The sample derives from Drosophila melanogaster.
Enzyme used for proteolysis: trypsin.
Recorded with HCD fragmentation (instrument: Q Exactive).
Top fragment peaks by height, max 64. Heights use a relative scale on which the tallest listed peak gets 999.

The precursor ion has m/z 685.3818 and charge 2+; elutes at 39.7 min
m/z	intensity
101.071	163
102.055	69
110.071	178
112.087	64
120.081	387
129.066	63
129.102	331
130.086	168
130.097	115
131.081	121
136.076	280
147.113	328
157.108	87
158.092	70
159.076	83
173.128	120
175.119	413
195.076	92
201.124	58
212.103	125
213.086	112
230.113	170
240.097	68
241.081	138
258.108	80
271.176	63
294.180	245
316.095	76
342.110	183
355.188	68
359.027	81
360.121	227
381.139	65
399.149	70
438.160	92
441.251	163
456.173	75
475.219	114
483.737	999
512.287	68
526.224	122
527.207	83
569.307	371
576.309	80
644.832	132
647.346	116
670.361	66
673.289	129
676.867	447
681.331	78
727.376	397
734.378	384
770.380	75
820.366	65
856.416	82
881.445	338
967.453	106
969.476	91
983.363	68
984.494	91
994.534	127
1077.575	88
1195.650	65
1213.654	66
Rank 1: RQEQVEQAILR - 90%
PTMs: none
Chemical formula: C57H100N20O19
Precursor mass error: +1.2 ppm
Matched intensity: 16%
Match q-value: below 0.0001
Taxon: Drosophila melanogaster
Interpreted peaks:
- imm(Q), 101.071
- imm(E), 102.055
- imm(R-NH3), 112.087
- y1-H2O, 157.108
- y1-NH3, 158.092
- y1, 175.119
- y2-NH3, 271.176
- prec-NH3 2+, 676.867
- b6, 770.380
- b8, 969.476
- b10, 1195.650
- y10, 1213.654